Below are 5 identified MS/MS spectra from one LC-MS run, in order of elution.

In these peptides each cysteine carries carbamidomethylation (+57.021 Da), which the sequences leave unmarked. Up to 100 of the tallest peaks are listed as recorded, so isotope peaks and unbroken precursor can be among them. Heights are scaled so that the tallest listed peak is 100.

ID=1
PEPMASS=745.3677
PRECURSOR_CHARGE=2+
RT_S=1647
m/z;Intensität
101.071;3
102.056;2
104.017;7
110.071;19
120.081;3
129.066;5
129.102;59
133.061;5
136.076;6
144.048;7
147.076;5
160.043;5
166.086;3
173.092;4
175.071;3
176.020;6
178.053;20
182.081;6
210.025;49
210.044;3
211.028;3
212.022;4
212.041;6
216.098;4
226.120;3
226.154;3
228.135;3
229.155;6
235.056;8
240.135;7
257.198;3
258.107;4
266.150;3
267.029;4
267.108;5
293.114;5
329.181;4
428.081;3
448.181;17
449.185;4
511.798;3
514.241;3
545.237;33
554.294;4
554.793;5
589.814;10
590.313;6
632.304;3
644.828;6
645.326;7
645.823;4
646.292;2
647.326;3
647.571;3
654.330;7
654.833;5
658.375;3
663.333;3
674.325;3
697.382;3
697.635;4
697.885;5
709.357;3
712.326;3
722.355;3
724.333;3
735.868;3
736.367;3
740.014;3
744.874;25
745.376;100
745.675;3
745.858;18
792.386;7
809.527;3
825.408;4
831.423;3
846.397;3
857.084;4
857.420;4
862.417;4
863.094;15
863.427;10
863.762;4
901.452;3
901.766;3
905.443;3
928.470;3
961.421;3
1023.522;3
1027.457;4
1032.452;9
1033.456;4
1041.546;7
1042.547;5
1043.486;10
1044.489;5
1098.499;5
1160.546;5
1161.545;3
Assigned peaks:
182.081 y1 +Y
448.181 y3 +HE
632.304 y5 +AI
846.397 y7 +VD
961.421 y8 +D
1032.452 y9 +A
1160.546 y10 +K
644.828 y11++ +K
709.357 y12++ +E
329.181 b3 +AEK
857.420 b8
928.470 b9 +A
1041.546 b10 +I
589.814 b11++ +H
654.330 b12++ +E
293.114 y2-H2O
645.326 b12-H2O++
173.092 a2
735.868 precursor-H2O++
102.056 E immonium
110.071 H immonium
136.076 Y immonium
449.185 y3 isotope
590.313 b11++ isotope
645.823 b12-H2O++ isotope
654.833 b12++ isotope
736.367 precursor-H2O++ isotope
1033.456 y9 isotope
1042.547 b10 isotope
1161.545 y10 isotope
Matches: {"AEKKADVDAIHEY picked at isotope +1": "99%"}

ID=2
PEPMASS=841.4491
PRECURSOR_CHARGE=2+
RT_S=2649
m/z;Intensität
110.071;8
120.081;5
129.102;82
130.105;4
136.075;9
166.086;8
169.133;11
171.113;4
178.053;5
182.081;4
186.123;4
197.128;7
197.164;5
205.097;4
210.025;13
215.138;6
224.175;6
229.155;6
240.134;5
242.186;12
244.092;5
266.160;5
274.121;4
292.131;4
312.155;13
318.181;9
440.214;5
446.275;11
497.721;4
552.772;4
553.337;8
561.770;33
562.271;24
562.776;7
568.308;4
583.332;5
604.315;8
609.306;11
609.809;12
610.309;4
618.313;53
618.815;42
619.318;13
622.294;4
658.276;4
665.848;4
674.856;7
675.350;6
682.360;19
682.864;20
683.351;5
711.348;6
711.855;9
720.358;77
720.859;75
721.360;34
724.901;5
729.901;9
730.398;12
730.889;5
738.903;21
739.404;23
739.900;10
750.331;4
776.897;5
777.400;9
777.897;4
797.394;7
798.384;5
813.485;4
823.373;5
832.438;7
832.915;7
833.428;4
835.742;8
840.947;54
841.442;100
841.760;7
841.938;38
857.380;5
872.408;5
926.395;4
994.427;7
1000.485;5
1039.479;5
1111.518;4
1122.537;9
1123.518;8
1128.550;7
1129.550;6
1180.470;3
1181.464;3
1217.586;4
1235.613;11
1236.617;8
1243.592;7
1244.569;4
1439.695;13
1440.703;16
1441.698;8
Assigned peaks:
205.097 y1 +W
318.181 y2 +L
446.275 y3 +K
583.332 y4 +H
872.408 y6 +CE
1000.485 y7 +K
1128.550 y8 +Q
1243.592 y9 +D
622.294 y9++
1439.695 y11 +PV
720.358 y11++
776.897 y12++ +L
242.186 b2 +KL
553.337 b5 +PVD
1235.613 b10
618.313 b10++
682.360 b11++ +K
738.903 b12++ +L
1111.518 y8-NH3
711.348 y11-H2O++
711.855 y11-NH3++
224.175 b2-H2O
1217.586 b10-H2O
609.306 b10-H2O++
609.809 b10-NH3++
729.901 b12-H2O++
730.398 b12-NH3++
832.438 precursor-NH3++
840.947 precursor++
169.133 int. PV-CO
197.128 int. PV
244.092 int. DQ
266.160 int. HK
312.155 int. PVD
440.214 int. PVDQ
568.308 int. PVDQK
110.071 H immonium
610.309 b10-NH3++ isotope
618.815 b10++ isotope
619.318 b10++ 2nd isotope
682.864 b11++ isotope
720.859 y11++ isotope
721.360 y11++ 2nd isotope
739.404 b12++ isotope
739.900 b12++ 2nd isotope
777.400 y12++ isotope
777.897 y12++ 2nd isotope
841.442 precursor++ isotope
841.938 precursor++ 2nd isotope
1129.550 y8 isotope
1236.617 b10 isotope
1440.703 y11 isotope
1441.698 y11 2nd isotope
Matches: {"KLPVDQKCEHKLW picked at isotope +1": "99%"}

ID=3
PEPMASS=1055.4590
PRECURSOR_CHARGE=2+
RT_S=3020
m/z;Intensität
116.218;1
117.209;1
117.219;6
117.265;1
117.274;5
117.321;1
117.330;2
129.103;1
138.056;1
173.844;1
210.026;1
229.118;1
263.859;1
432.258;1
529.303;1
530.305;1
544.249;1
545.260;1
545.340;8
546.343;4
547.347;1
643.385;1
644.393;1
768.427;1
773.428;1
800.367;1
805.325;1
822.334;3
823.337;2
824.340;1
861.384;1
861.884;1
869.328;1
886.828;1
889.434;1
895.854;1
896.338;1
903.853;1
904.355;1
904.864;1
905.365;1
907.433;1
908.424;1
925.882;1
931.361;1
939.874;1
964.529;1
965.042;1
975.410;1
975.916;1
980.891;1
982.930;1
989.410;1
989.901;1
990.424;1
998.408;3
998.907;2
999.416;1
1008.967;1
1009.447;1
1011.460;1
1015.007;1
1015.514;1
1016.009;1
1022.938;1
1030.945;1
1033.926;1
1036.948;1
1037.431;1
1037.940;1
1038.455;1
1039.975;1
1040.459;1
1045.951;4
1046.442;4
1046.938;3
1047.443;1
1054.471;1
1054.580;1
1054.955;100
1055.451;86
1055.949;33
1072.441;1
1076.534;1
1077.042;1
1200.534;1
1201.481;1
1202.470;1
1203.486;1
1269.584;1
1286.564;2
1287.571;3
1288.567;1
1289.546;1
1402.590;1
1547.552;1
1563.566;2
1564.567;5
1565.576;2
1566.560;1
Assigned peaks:
545.340 y5
907.433 y8 +SCD
1286.564 y11 +SYE
544.249 b6
822.334 b8 +YD
1072.441 b10 +SY
1201.481 b11 +E
1563.566 b14 +SCD
903.853 b16++ +SR
889.434 y8-H2O
805.325 b8-NH3
1045.951 precursor-NH3++
546.343 y5 isotope
547.347 y5 2nd isotope
823.337 b8 isotope
824.340 b8 2nd isotope
904.355 b16++ isotope
904.864 b16++ 2nd isotope
905.365 b16++ 3rd isotope
1287.571 y11 isotope
1288.567 y11 2nd isotope
1564.567 b14 isotope
1565.576 b14 2nd isotope
Matches: {"GSGGERYDSYESCDSRAVL picked at isotope +2": "90%"}

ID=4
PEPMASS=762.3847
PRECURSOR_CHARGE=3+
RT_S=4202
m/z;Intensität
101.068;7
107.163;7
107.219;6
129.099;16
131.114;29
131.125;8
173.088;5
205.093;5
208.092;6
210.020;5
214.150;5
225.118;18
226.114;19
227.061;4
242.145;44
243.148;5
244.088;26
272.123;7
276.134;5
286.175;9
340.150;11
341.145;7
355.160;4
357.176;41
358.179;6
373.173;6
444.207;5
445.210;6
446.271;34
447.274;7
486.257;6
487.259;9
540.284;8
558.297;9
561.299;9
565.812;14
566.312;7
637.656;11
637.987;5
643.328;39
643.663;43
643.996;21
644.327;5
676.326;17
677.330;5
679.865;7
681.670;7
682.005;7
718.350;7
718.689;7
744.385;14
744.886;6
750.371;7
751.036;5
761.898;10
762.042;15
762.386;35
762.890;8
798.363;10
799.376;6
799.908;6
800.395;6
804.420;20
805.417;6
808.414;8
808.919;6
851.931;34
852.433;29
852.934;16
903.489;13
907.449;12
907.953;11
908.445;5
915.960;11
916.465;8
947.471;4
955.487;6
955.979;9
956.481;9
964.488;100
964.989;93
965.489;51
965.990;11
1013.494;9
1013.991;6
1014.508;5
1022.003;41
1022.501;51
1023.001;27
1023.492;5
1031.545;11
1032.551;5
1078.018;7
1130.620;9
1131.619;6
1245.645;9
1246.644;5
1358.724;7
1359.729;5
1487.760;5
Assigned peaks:
446.271 y4
561.299 y5 +D
676.326 y6 +D
804.420 y7 +K
903.489 y8 +V
1031.545 y9 +Q
1130.620 y10 +V
565.812 y10++
1245.645 y11 +D
1358.724 y12 +L
679.865 y12++
1487.760 y13 +E
744.385 y13++
808.414 y14++ +Q
851.931 y15++ +S
915.960 y16++ +Q
964.488 y17++ +P
643.328 y17+++
1022.003 y18++ +D
681.670 y18+++
357.176 b3 +LQD
799.908 y14-NH3++
907.449 y16-NH3++
955.487 y17-H2O++
955.979 y17-NH3++
1013.494 y18-NH3++
340.150 b3-NH3
341.145 int. QDP
358.179 b3 isotope
447.274 y4 isotope
566.312 y10++ isotope
643.663 y17+++ isotope
643.996 y17+++ 2nd isotope
644.327 y17+++ 3rd isotope
677.330 y6 isotope
682.005 y18+++ isotope
744.886 y13++ isotope
805.417 y7 isotope
808.919 y14++ isotope
852.433 y15++ isotope
852.934 y15++ 2nd isotope
907.953 y16-NH3++ isotope
916.465 y16++ isotope
956.481 y17-NH3++ isotope
964.989 y17++ isotope
965.489 y17++ 2nd isotope
965.990 y17++ 3rd isotope
1013.991 y18-NH3++ isotope
1022.501 y18++ isotope
1023.001 y18++ 2nd isotope
1032.551 y9 isotope
1131.619 y10 isotope
1246.644 y11 isotope
1359.729 y12 isotope
Matches: {"LQDPQSQELDVQVKDDSRAL picked at isotope +1": "99%"}

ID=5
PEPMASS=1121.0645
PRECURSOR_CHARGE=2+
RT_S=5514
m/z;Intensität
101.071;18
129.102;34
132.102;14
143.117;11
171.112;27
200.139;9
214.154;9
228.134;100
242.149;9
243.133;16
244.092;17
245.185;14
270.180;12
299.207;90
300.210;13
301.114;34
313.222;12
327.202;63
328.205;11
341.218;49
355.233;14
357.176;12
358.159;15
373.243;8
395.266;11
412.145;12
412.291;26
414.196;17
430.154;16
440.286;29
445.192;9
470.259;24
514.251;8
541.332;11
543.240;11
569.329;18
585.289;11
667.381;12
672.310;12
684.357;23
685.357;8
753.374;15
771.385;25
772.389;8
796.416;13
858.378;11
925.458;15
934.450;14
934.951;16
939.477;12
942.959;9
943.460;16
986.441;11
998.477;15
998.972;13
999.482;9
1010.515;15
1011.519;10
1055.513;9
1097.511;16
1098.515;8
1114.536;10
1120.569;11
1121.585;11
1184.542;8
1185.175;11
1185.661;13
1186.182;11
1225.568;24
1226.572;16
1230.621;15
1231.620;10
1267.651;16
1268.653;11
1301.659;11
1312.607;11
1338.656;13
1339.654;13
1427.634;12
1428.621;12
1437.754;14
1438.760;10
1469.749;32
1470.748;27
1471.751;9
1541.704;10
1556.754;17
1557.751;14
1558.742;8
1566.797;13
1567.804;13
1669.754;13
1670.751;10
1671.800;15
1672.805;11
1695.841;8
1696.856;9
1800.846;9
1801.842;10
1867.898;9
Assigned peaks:
132.102 y1 +L
245.185 y2 +I
373.243 y3 +Q
1230.621 y11
1301.659 y12 +A
1469.749 y14 +PA
1671.800 y16 +DS
1800.846 y17 +E
171.112 b2 +VA
228.134 b3 +G
327.202 b4 +V
440.286 b5 +L
569.329 b6 +E
684.357 b7 +D
771.385 b8 +S
939.477 b10 +PA
1010.515 b11 +A
1267.651 b13 +KE
1437.754 b15 +GL
1566.797 b16 +E
1695.841 b17 +E
1867.898 b19 +GD
934.450 b19++
998.477 b20++ +Q
355.233 y3-H2O
470.259 y4-H2O
753.374 b8-H2O
143.117 a2
200.139 a3
299.207 a4
412.291 a5
541.332 a6
1120.569 precursor++
214.154 int. QI-CO
242.149 int. QI
243.133 int. LE
244.092 int. DQ
270.180 int. GVL
301.114 int. GDQ
341.218 int. AGVL
357.176 int. DQI
358.159 int. LED
414.196 int. GDQI
430.154 int. EGDQ
445.192 int. LEDS
101.071 Q immonium
300.210 a4 isotope
328.205 b4 isotope
685.357 b7 isotope
772.389 b8 isotope
934.951 b19++ isotope
998.972 b20++ isotope
999.482 b20++ 2nd isotope
1011.519 b11 isotope
1231.620 y11 isotope
1268.653 b13 isotope
1438.760 b15 isotope
1470.748 y14 isotope
1471.751 y14 2nd isotope
1567.804 b16 isotope
1672.805 y16 isotope
1696.856 b17 isotope
1801.842 y17 isotope
Matches: {"VAGVLEDSPAAKEGLEEGDQIL picked at isotope +1": "99%"}

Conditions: Species: Homo sapiens. Sarkosyl-insoluble filaments, HFIP disassembly, urea, reduction/alkylation, chymotrypsin digestion, STAGE-tip fractionation (5-60% MeCN), nanoLC C18, Q Exactive Plus, DDA top15. Sample conditions: material: prefrontal cortex, sarkosyl-insoluble filament extract; clinical group: FTLD-TDP type C; extract: sarkosyl-insoluble, chymotrypsin digest; fraction: 1. The sample was digested using chymotrypsin. Instrument used: Q Exactive Plus. Fragmentation used: HCD.